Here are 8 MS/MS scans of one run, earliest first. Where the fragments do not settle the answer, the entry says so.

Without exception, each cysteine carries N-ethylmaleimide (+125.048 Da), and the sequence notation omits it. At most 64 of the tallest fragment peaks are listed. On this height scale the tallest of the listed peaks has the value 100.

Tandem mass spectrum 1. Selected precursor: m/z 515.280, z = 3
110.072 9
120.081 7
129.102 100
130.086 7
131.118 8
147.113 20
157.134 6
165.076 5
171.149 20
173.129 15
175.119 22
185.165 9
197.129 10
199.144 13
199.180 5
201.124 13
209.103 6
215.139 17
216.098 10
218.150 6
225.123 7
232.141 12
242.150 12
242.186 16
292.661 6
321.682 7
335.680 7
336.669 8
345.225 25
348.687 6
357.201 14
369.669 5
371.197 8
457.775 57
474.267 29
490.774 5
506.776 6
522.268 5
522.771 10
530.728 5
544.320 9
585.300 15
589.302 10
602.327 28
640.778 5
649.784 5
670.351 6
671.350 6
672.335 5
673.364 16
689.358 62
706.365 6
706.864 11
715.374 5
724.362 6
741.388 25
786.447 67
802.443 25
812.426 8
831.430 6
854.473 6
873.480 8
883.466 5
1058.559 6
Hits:
1. IQDKNAALSQELGR isolated at M+1 99%
Order not shown by the fragments: D3-K4, N5-A6
Fragment ions:
110.072 9 none
120.081 7 none
129.102 100 none
130.086 7 none
131.118 8 none
147.113 20 none
157.134 6 none
165.076 5 none
171.149 20 none
173.129 15 none
175.119 22 y1+
185.165 9 none
197.129 10 none
199.144 13 none
199.180 5 none
201.124 13 none
209.103 6 none
215.139 17 none
216.098 10 none
218.150 6 none
225.123 7 b2-NH3+
232.141 12 y2+
242.150 12 b2+
242.186 16 none
292.661 6 y5-H2O++
321.682 7 none
335.680 7 b6++
336.669 8 y6-NH3++
345.225 25 y3+
348.687 6 none
357.201 14 none
369.669 5 none
371.197 8 b7++
457.775 57 none
474.267 29 y4+
490.774 5 none
506.776 6 none
522.268 5 none
522.771 10 none
530.728 5 none
544.320 9 none
585.300 15 y5-NH3+
589.302 10 none
602.327 28 y5+
640.778 5 none
649.784 5 none
670.351 6 b6+
671.350 6 y6-H2O+
672.335 5 y6-NH3+
673.364 16 none
689.358 62 y6+
706.365 6 y13-H2O++
706.864 11 y13-NH3++
715.374 5 y13++
724.362 6 b7-NH3+
741.388 25 b7+
786.447 67 none
802.443 25 y7+
812.426 8 none
831.430 6 none
854.473 6 b8+
873.480 8 y8+
883.466 5 none
1058.559 6 y10+

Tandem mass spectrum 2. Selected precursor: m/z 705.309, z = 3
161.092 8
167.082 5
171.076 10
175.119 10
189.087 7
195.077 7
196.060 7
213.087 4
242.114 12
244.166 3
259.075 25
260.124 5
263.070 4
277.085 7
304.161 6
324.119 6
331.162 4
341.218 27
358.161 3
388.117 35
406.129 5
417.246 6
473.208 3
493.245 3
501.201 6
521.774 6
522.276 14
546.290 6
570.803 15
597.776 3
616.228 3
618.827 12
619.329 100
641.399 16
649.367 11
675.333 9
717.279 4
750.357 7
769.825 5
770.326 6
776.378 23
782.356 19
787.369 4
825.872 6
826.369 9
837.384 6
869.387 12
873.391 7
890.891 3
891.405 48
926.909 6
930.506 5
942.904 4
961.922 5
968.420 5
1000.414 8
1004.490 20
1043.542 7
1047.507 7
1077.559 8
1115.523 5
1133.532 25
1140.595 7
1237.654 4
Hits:
1. TSAAEIDNDM[+15.9949]PDHDLEPPK isolated at M+3 75%
2. TSAAEIDN[+0.9840]DM[+15.9949]PDHDLEPPK isolated at M+2 10%
Fragment ions (first sequence):
161.092 8 a2+
167.082 5 none
171.076 10 b2-H2O+
175.119 10 none
189.087 7 b2+
195.077 7 none
196.060 7 none
213.087 4 none
242.114 12 b3-H2O+
244.166 3 y2+
259.075 25 none
260.124 5 b3+
263.070 4 none
277.085 7 none
304.161 6 none
324.119 6 none
331.162 4 b4+
341.218 27 y3+
358.161 3 none
388.117 35 none
406.129 5 none
417.246 6 none
473.208 3 none
493.245 3 none
501.201 6 none
521.774 6 none
522.276 14 none
546.290 6 none
570.803 15 none
597.776 3 y10++
616.228 3 none
618.827 12 none
619.329 100 none
641.399 16 none
649.367 11 none
675.333 9 none
717.279 4 none
750.357 7 none
769.825 5 y13++
770.326 6 y13++ isotope
776.378 23 none
782.356 19 none
787.369 4 none
825.872 6 none
826.369 9 y14++
837.384 6 none
869.387 12 none
873.391 7 none
890.891 3 y15++
891.405 48 none
926.909 6 none
930.506 5 none
942.904 4 none
961.922 5 y17++
968.420 5 none
1000.414 8 none
1004.490 20 none
1043.542 7 none
1047.507 7 y9+
1077.559 8 none
1115.523 5 none
1133.532 25 none
1140.595 7 none
1237.654 4 none

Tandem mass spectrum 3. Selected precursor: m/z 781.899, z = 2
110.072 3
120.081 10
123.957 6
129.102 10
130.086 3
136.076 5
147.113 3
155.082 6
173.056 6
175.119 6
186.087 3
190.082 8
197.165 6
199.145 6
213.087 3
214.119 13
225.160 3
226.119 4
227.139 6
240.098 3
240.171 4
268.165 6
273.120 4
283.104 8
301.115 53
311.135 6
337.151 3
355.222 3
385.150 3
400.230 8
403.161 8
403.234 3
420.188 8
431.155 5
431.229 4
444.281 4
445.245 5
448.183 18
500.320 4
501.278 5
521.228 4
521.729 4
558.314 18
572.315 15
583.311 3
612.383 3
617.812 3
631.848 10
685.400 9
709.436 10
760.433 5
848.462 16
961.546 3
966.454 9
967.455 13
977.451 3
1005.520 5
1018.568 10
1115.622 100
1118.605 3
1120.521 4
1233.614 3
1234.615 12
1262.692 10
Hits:
1. N[+0.9840]GQFPGLYIATGPAR 95%
Order not shown by the fragments: N1-G2, G12-A14
Fragment ions:
110.072 3 none
120.081 10 imm. F
123.957 6 none
129.102 10 none
130.086 3 none
136.076 5 imm. Y
147.113 3 none
155.082 6 int. PG
173.056 6 b2+
175.119 6 y1+
186.087 3 int. GQ
190.082 8 none
197.165 6 none
199.145 6 none
213.087 3 none
214.119 13 none
225.160 3 none
226.119 4 int. GPA
227.139 6 none
240.098 3 none
240.171 4 none
268.165 6 int. PGL
273.120 4 a3+
283.104 8 b3-H2O+
301.115 53 b3+
311.135 6 none
337.151 3 none
355.222 3 none
385.150 3 none
400.230 8 y4+
403.161 8 none
403.234 3 none
420.188 8 a4+
431.155 5 b4-NH3+
431.229 4 int. PGLY
444.281 4 none
445.245 5 none
448.183 18 b4+
500.320 4 none
501.278 5 y5+
521.228 4 none
521.729 4 none
558.314 18 y11++
572.315 15 y6+
583.311 3 none
612.383 3 none
617.812 3 none
631.848 10 y12++
685.400 9 y7+
709.436 10 none
760.433 5 none
848.462 16 y8+
961.546 3 y9+
966.454 9 none
967.455 13 none
977.451 3 none
1005.520 5 none
1018.568 10 y10+
1115.622 100 y11+
1118.605 3 none
1120.521 4 none
1233.614 3 none
1234.615 12 none
1262.692 10 y12+

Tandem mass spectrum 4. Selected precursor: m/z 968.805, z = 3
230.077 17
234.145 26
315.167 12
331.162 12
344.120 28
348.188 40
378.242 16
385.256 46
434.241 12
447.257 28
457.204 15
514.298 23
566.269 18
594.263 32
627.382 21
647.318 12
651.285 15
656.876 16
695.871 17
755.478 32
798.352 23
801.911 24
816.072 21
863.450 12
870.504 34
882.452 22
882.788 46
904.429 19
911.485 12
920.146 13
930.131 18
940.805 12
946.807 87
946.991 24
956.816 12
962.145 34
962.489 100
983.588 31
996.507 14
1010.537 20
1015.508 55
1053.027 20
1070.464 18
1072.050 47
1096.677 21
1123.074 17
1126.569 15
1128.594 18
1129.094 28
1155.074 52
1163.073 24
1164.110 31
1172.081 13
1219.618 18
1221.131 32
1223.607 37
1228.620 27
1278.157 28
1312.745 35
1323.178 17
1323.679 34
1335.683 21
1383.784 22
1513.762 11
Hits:
1. DNNLHGFSGQTM[+15.9949]NSASELIDKLEPIR isolated at M+2 99%
Order not shown by the fragments: D1-N2, S8-Q10, T11-S14, S16-E17, P24-R26
Fragment ions:
230.077 17 b2+
234.145 26 none
315.167 12 none
331.162 12 none
344.120 28 b3+
348.188 40 none
378.242 16 y6++
385.256 46 y3+
434.241 12 none
447.257 28 none
457.204 15 b4+
514.298 23 y4+
566.269 18 a5+
594.263 32 b5+
627.382 21 y5+
647.318 12 none
651.285 15 b6+
656.876 16 y11++
695.871 17 none
755.478 32 y6+
798.352 23 b7+
801.911 24 none
816.072 21 none
863.450 12 none
870.504 34 y7+
882.452 22 none
882.788 46 none
904.429 19 none
911.485 12 none
920.146 13 none
930.131 18 none
940.805 12 none
946.807 87 parent-CH4SO+++
946.991 24 none
956.816 12 none
962.145 34 none
962.489 100 none
983.588 31 y8+
996.507 14 none
1010.537 20 none
1015.508 55 none
1053.027 20 y19++
1070.464 18 b10+
1072.050 47 none
1096.677 21 y9+
1123.074 17 y21-CH4SO++
1126.569 15 y20++
1128.594 18 none
1129.094 28 none
1155.074 52 y21++
1163.073 24 none
1164.110 31 none
1172.081 13 none
1219.618 18 none
1221.131 32 none
1223.607 37 y22++
1228.620 27 none
1278.157 28 none
1312.745 35 y11+
1323.178 17 none
1323.679 34 none
1335.683 21 none
1383.784 22 y12+
1513.762 11 none

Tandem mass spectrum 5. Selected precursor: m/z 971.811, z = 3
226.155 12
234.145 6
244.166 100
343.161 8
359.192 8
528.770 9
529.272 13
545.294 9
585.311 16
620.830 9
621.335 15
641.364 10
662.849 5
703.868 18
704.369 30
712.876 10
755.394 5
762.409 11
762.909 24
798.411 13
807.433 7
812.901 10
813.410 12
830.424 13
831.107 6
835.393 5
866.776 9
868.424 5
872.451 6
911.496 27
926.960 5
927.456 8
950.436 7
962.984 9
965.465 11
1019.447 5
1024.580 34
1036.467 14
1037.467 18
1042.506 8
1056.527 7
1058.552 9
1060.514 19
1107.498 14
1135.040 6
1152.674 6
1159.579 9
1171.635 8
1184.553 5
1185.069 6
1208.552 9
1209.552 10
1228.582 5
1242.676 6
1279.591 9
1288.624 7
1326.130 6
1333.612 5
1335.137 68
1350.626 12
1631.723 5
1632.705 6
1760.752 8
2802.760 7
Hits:
1. AREQLEAIIKECDEVTEGEVSVDPK isolated at M+1 99%
Order not shown by the fragments: A1-A7, T16-E17, G18-E19, S21-V22, P24-K25
Fragment ions:
226.155 12 y2-H2O+
234.145 6 none
244.166 100 y2+
343.161 8 none
359.192 8 y3+
528.770 9 none
529.272 13 none
545.294 9 y5+
585.311 16 none
620.830 9 none
621.335 15 none
641.364 10 b11++
662.849 5 none
703.868 18 none
704.369 30 none
712.876 10 none
755.394 5 b12++
762.409 11 none
762.909 24 none
798.411 13 b7+
807.433 7 none
812.901 10 b13++
813.410 12 b13++ isotope
830.424 13 y8+
831.107 6 none
835.393 5 none
866.776 9 none
868.424 5 b14-H2O++
872.451 6 none
911.496 27 b8+
926.960 5 b15++
927.456 8 b15++ isotope
950.436 7 none
962.984 9 none
965.465 11 parent-H2O+++
1019.447 5 none
1024.580 34 b9+
1036.467 14 none
1037.467 18 none
1042.506 8 y10-H2O+
1056.527 7 none
1058.552 9 none
1060.514 19 y10+
1107.498 14 none
1135.040 6 b19++
1152.674 6 b10+
1159.579 9 y11+
1171.635 8 none
1184.553 5 none
1185.069 6 none
1208.552 9 none
1209.552 10 none
1228.582 5 none
1242.676 6 none
1279.591 9 none
1288.624 7 y12+
1326.130 6 b23-H2O++
1333.612 5 none
1335.137 68 b23++
1350.626 12 none
1631.723 5 y14+
1632.705 6 none
1760.752 8 y15+
2802.760 7 none

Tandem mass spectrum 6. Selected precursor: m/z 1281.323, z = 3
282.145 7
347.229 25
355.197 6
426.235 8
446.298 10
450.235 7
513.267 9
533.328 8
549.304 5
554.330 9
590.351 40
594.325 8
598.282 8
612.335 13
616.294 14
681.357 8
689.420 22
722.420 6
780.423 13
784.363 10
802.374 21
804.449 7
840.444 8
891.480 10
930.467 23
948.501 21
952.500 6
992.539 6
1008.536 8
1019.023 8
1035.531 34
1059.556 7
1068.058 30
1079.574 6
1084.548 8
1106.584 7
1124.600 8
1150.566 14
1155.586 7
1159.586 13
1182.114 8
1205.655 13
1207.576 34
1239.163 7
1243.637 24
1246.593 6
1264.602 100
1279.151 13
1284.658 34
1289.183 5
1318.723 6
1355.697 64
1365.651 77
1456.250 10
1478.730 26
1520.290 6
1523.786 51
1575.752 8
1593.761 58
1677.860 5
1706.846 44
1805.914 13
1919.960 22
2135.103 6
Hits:
1. SLTGQEWKPGTVAPAPTTVNVIDLTGGDSGSDVGSVLSK isolated at M+1 99%
Order not shown by the fragments: S1-Q5, P9-G10, T11-V12, P14-A15, P16-V19, L37-K39
Fragment ions:
282.145 7 none
347.229 25 y3+
355.197 6 int. PGTV
426.235 8 int. PGTVA
446.298 10 y4+
450.235 7 none
513.267 9 int. PTTVN
533.328 8 y5+
549.304 5 none
554.330 9 none
590.351 40 y6+
594.325 8 none
598.282 8 b6-H2O+
612.335 13 int. PTTVNV
616.294 14 b6+
681.357 8 none
689.420 22 y7+
722.420 6 none
780.423 13 none
784.363 10 b7-H2O+
802.374 21 b7+
804.449 7 y8+
840.444 8 none
891.480 10 y9+
930.467 23 b8+
948.501 21 y10+
952.500 6 b19-H2O++
992.539 6 none
1008.536 8 none
1019.023 8 none
1035.531 34 y11+
1059.556 7 b21-NH3++
1068.058 30 b21++
1079.574 6 none
1084.548 8 b10+
1106.584 7 none
1124.600 8 b22++
1150.566 14 y12+
1155.586 7 none
1159.586 13 y24++
1182.114 8 b23++
1205.655 13 none
1207.576 34 y13+
1239.163 7 none
1243.637 24 y26++
1246.593 6 y14-H2O+
1264.602 100 y14+
1279.151 13 y27++
1284.658 34 b12+
1289.183 5 b25++
1318.723 6 none
1355.697 64 b13+
1365.651 77 y15+
1456.250 10 y31++
1478.730 26 y16+
1520.290 6 y32++
1523.786 51 b15+
1575.752 8 y17-H2O+
1593.761 58 y17+
1677.860 5 y34++
1706.846 44 y18+
1805.914 13 y19+
1919.960 22 y20+
2135.103 6 b21+

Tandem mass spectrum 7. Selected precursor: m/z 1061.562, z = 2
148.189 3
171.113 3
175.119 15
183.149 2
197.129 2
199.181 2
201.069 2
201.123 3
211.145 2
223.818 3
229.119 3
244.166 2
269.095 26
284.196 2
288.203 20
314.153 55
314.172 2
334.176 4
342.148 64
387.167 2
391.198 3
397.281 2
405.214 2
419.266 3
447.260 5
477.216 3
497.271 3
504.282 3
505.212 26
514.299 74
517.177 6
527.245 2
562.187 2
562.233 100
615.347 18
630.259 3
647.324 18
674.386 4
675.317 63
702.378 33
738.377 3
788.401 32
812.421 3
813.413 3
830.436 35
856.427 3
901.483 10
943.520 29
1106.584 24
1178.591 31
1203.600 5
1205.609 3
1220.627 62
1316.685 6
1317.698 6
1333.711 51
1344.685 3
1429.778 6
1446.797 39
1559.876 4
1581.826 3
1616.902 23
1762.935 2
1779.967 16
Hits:
1. CIYGLLLNYIQSTPELR isolated at M+1 99%
Order not shown by the fragments: C1-I2, P14-E15
Fragment ions:
148.189 3 none
171.113 3 int. GL
175.119 15 y1+
183.149 2 none
197.129 2 none
199.181 2 none
201.069 2 a1+
201.123 3 none
211.145 2 none
223.818 3 none
229.119 3 none
244.166 2 none
269.095 26 none
284.196 2 int. GLL
288.203 20 y2+
314.153 55 a2+
314.172 2 none
334.176 4 int. IYG
342.148 64 b2+
387.167 2 none
391.198 3 int. LNY
397.281 2 int. GLLL
405.214 2 int. YIQ
419.266 3 none
447.260 5 int. IYGL
477.216 3 a3+
497.271 3 y4-NH3+
504.282 3 int. LLNY
505.212 26 b3+
514.299 74 y4+
517.177 6 none
527.245 2 none
562.187 2 none
562.233 100 b4+
615.347 18 y5+
630.259 3 none
647.324 18 a5+
674.386 4 none
675.317 63 b5+
702.378 33 y6+
738.377 3 none
788.401 32 b6+
812.421 3 y7-H2O+
813.413 3 y7-NH3+
830.436 35 y7+
856.427 3 none
901.483 10 b7+
943.520 29 y8+
1106.584 24 y9+
1178.591 31 b9+
1203.600 5 y10-NH3+
1205.609 3 none
1220.627 62 y10+
1316.685 6 y11-NH3+
1317.698 6 y11-NH3+ isotope
1333.711 51 y11+
1344.685 3 none
1429.778 6 y12-NH3+
1446.797 39 y12+
1559.876 4 y13+
1581.826 3 none
1616.902 23 y14+
1762.935 2 y15-NH3+
1779.967 16 y15+

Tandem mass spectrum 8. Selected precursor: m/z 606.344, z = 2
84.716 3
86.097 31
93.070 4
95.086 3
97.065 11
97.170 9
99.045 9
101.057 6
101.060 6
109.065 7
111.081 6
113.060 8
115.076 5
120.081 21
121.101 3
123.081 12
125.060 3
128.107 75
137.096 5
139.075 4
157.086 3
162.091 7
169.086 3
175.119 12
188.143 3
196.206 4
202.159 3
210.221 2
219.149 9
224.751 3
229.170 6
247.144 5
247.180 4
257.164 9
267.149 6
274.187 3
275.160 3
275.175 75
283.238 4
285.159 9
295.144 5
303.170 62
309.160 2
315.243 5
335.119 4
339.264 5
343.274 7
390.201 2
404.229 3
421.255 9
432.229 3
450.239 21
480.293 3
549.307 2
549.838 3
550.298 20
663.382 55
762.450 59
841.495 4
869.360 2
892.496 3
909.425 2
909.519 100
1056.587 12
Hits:
1. [+42.0106]-LFFVIEFVR 75%
Fragment ions:
84.716 3 none
86.097 31 imm. L/I
93.070 4 none
95.086 3 none
97.065 11 none
97.170 9 none
99.045 9 none
101.057 6 none
101.060 6 none
109.065 7 none
111.081 6 none
113.060 8 none
115.076 5 none
120.081 21 imm. F
121.101 3 none
123.081 12 none
125.060 3 none
128.107 75 a1+
137.096 5 none
139.075 4 none
157.086 3 none
162.091 7 none
169.086 3 none
175.119 12 y1+
188.143 3 none
196.206 4 none
202.159 3 none
210.221 2 none
219.149 9 int. FV-CO
224.751 3 none
229.170 6 none
247.144 5 int. FV
247.180 4 none
257.164 9 y2-NH3+
267.149 6 int. FF-CO
274.187 3 y2+
275.160 3 none
275.175 75 a2+
283.238 4 none
285.159 9 b2-H2O+
295.144 5 int. FF
303.170 62 b2+
309.160 2 none
315.243 5 none
335.119 4 none
339.264 5 none
343.274 7 none
390.201 2 int. IEF
404.229 3 y3-NH3+
421.255 9 y3+
432.229 3 b3-H2O+
450.239 21 b3+
480.293 3 none
549.307 2 b4+
549.838 3 none
550.298 20 y4+
663.382 55 y5+
762.450 59 y6+
841.495 4 none
869.360 2 none
892.496 3 y7-NH3+
909.425 2 none
909.519 100 y7+
1056.587 12 y8+

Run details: The sample material stems from Drosophila melanogaster. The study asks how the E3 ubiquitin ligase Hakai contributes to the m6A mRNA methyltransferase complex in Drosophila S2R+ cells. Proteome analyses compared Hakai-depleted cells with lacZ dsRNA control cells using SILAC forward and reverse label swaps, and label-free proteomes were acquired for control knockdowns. Sample details: strain: S2R+; material: cells; genotype: control knockdown (lacZ dsRNA). Enzymatic digestion was performed using trypsin. Measured on Q Exactive Plus (HCD).